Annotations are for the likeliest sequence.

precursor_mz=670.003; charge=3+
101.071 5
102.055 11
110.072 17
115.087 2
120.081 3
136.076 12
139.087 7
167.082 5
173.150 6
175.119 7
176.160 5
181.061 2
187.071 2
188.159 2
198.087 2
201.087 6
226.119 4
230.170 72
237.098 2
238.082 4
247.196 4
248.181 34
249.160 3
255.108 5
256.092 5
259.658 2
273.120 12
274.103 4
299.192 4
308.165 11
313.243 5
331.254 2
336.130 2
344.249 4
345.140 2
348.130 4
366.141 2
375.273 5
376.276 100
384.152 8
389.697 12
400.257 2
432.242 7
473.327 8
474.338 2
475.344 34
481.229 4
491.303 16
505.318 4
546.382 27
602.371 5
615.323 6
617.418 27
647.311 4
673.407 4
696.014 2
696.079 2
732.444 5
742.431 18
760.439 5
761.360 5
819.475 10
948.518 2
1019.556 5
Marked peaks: y1 376.28 | y2 475.34 | y3 546.38 | y4 617.42 | y5 732.44 | y6 819.48 | y7 948.52 | y8 1019.56 | b3-98 615.32 | b3-98^2 308.17 | b4-98^2 389.70 | b9-98^2 647.31 | internal DA 187.07 | internal AE 201.09 | internal SDA-18 256.09 | internal SDA 274.10 | internal SDAA 345.14 | immonium E 102.06 | immonium Y 136.08 | whole tag 230.17
Ranked matches:
- [TMT6plex]-RC[Carbamidomethyl]S[Phospho]YIAESDAAVK[TMT6plex] - high
Mods: a TMT 6/10/11-plex tag on the N-terminus, carbamidomethylation on C2, phosphorylation on S3 and a TMT 6/10/11-plex tag on K13; Elemental formula: C77[13C]8H141N20[15N]2O29PS; Calculated mass: 2006.9902 Da; Explained intensity: 58%; Cleavages seen: 8 of 12; Protein: Amyloid protein-binding protein 2 (APPBP2, Q92624); Precursor neutral mass: 2006.987 Da; Order not fixed by the main ion series: R1-I5

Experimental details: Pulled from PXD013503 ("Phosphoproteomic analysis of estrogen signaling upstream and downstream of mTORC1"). Organism of origin: Homo sapiens. The sample: strain: MCF-7; material: cells; mixed conditions: estrogen; estrogen plus rapamycin. MS/MS acquired on Q Exactive.